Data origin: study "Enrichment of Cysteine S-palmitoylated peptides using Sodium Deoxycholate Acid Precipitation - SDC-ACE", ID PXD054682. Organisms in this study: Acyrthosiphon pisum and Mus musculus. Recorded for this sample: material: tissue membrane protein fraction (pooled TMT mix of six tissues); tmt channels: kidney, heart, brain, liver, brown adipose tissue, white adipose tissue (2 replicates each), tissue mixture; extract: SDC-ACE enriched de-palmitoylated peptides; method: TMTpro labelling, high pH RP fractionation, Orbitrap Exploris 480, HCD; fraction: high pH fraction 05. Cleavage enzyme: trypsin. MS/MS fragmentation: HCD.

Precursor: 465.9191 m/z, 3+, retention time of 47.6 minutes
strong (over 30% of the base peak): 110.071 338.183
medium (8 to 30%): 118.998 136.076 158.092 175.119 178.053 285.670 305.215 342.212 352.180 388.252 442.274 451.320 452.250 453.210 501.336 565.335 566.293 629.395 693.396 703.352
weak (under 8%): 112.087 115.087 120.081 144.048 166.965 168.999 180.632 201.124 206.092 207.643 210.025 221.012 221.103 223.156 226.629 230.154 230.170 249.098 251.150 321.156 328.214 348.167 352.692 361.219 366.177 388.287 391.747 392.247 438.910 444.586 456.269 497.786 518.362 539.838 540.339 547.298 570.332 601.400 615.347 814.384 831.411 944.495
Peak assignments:
imm. H: 110.071
imm. R-NH3: 112.087
imm. Y: 136.076
y1-NH3: 158.092
y1: 175.119
internal HI-CO: 223.156
internal HI: 251.150
intact tag: 305.215
y2-NH3: 321.156
y2: 338.183
y5^2: 352.180
internal HID: 366.177
precursor-CH4SO^3: 444.586
b1: 452.250
y3: 453.210
b2-CH4SO: 501.336
b2: 565.335
y4: 566.293
b3-CH4SO: 629.395
b3: 693.396
y5: 703.352
y6-NH3: 814.384
y6: 831.411
y7: 944.495
Sequences that fit:
1. [TMTpro]-M[Oxidation]LQHIDYR, probability 0.99
Elemental formula: C55[13C]7H99N15[15N]2O17S | Theoretical neutral mass: 1394.7301 Da | Bond coverage: 7 of 7 | Residues the ladder does not order: none